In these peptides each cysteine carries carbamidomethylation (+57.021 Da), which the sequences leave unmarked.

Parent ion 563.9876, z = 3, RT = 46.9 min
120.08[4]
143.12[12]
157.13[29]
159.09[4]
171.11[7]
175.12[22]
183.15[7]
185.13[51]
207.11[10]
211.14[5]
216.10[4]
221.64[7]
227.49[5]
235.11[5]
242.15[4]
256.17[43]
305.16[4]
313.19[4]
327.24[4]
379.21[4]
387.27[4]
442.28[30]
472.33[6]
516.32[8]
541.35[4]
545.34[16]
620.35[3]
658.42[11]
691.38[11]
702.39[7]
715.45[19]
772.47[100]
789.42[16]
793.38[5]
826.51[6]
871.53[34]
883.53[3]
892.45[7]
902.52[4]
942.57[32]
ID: LQHLQAPLSWELVR
Probability correct: 99%
Alternative assignments: none close
Chemical formula: C78H124N22O20 | Cleavages seen: 10 of 13 | Taxon: Bos taurus
Annotated peaks:
y1	175.12
y6	789.42
b6	691.38
y4	516.32
y5	702.39
immonium W	159.09
b3	379.21
y3	387.27
y7	902.52
b2	242.15
b5	620.35

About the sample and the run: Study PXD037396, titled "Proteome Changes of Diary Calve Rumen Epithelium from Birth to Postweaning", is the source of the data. organism=Bos taurus. Digest: trypsin. Acquisition: HCD on Q Exactive HF.